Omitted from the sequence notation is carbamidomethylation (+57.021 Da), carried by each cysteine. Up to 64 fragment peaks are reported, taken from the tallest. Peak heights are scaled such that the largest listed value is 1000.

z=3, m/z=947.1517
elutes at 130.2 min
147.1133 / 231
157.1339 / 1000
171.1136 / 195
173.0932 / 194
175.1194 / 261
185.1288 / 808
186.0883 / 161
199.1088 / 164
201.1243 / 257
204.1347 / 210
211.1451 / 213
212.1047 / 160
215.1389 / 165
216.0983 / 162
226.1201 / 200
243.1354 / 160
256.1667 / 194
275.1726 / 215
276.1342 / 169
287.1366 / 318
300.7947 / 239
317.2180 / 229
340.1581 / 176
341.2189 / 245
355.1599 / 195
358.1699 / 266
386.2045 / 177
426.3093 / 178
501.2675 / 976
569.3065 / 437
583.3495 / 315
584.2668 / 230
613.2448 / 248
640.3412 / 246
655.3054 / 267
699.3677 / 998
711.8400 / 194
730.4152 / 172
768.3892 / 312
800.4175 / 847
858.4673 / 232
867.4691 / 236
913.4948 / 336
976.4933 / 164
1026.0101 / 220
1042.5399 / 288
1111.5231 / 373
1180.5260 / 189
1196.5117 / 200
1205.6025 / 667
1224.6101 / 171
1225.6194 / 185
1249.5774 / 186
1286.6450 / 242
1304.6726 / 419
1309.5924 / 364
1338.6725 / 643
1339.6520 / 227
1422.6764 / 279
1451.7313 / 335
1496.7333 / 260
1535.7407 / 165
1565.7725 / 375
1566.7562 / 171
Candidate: NKPEDPPSDTDILIVYELTPTPEQK 0.99
Mods: none | Chemical formula: C126H199N29O45 | Monoisotopic mass: 2838.4175 Da | Precursor mass error: +5.6 ppm | Matched intensity: 49% | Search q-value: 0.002 | Protein match: E3 SUMO-protein ligase RanBP2 (Ranbp2, A0A8I5YC36) | Protein positions: 2519-2543 | Organism: Rattus norvegicus | Order taken from the database: N1-D5, P6-D11, P20-T21, P22-E23
Ion assignments: {"147.11": "y1", "171.11": "internal-TP-CO", "199.11": "internal-TP", "215.14": "internal-LT", "226.12": "b2-NH3", "243.14": "internal-EL", "275.17": "y2", "355.16": "internal-PEQ", "386.20": "y3-H2O", "501.27": "y4", "584.27": "b5", "613.24": "internal-PPSDTD", "655.31": "b12++", "699.37": "y6", "711.84": "b13++", "768.39": "b14++", "800.42": "y7", "913.49": "y8", "1042.54": "y9", "1196.51": "b11", "1205.60": "y10", "1286.65": "y11-H2O", "1304.67": "y11", "1309.59": "b12", "1338.67": "b24-NH3++", "1422.68": "b13", "1535.74": "b14"}

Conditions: Organism of origin: Rattus norvegicus. The sample: strain: Sprague-Dawley; material: liver; treatment: none (standard diet alone); dose: 0 mg/kg body weight; medium: standard diet; time: 12 weeks. Digestion: trypsin. MS2 spectra: HCD, acquired on Q Exactive.